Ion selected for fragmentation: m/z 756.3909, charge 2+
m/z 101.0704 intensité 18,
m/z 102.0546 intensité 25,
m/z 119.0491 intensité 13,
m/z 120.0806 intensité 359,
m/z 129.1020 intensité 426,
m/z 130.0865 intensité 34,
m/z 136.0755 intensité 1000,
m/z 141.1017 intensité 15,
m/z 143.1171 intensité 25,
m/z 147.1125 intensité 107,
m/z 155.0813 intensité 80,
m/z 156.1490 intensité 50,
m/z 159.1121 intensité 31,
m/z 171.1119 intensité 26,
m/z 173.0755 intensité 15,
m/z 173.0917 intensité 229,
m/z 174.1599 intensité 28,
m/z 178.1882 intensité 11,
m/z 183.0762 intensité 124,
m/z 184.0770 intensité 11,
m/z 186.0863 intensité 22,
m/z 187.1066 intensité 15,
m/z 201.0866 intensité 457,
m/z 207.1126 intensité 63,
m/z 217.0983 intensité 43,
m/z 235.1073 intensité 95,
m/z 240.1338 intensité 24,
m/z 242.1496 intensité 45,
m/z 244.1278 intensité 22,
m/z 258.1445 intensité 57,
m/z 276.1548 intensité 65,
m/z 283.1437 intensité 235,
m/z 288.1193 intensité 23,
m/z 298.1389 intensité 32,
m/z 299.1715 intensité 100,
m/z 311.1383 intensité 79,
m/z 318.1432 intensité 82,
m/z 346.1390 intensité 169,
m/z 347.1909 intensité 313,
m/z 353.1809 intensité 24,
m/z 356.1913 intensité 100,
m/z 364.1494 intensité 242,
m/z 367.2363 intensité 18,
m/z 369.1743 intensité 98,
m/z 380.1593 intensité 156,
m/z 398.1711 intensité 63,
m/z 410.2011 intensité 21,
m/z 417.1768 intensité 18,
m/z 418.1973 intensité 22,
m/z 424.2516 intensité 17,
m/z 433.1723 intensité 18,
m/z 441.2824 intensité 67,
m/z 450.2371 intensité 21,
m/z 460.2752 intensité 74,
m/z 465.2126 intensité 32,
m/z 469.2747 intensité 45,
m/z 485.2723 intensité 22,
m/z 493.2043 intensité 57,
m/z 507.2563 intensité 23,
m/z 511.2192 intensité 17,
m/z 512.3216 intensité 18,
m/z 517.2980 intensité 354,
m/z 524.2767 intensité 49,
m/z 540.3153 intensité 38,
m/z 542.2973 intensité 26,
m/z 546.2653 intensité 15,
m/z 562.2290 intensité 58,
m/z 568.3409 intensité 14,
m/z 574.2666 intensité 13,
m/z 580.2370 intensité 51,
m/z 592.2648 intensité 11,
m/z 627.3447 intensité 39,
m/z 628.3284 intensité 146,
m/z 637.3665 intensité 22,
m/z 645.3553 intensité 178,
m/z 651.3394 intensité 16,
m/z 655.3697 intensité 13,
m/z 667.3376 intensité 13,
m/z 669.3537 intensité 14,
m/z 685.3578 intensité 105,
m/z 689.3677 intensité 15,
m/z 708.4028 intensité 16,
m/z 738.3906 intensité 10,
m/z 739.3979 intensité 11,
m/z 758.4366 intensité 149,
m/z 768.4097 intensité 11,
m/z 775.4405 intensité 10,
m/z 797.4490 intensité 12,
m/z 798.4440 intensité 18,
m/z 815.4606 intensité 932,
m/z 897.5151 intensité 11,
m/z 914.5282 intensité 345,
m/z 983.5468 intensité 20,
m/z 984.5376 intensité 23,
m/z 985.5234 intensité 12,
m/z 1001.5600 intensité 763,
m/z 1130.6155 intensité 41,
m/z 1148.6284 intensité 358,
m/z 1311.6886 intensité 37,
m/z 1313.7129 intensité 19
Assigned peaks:
y1 +K	147.11
y2 +E	276.15
y3 +A	347.19
y4 +I	460.28
y5 +G	517.30
y6 +Q	645.36
y7 +L	758.44
y8 +G	815.46
y9 +V	914.53
y10 +S	1001.56
y11 +F	1148.63
y12 +Y	1311.69
b2 +EA	201.09
b3 +Y	364.15
b4 +F	511.22
y1-H2O	129.10
y1-NH3	130.09
y2-H2O	258.14
y6-H2O	627.34
y6-NH3	628.33
y8-H2O	797.45
y10-H2O	983.55
y10-NH3	984.54
y11-H2O	1130.62
b2-H2O	183.08
b3-H2O	346.14
b4-H2O	493.20
b5-H2O	580.24
a1	102.05
a2	173.09
internal GL-CO	143.12
internal SV-CO	159.11
internal GL	171.11
internal QG	186.09
internal SV	187.11
internal AY-CO	207.11
internal AY	235.11
internal LQ	242.15
internal SVG	244.13
internal YF-CO	283.14
internal GLQ	299.17
internal YF	311.14
internal GLQG	356.19
internal YFS-H2O	380.16
internal YFS	398.17
imm. Q	101.07
imm. F	120.08
imm. Y	136.08
Rank 1: EAYFSVGLQGIAEK
Confidence in the match: 99%
Modifications: none
Formula: C69H106N16O22
Precursor mass error: +0.3 ppm
Share of listed intensity explained: 85%
Cleavages seen: 12 of 13
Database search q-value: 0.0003

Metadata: Proteins were proteolysed with trypsin. Spectra were acquired on Orbitrap Fusion Lumos.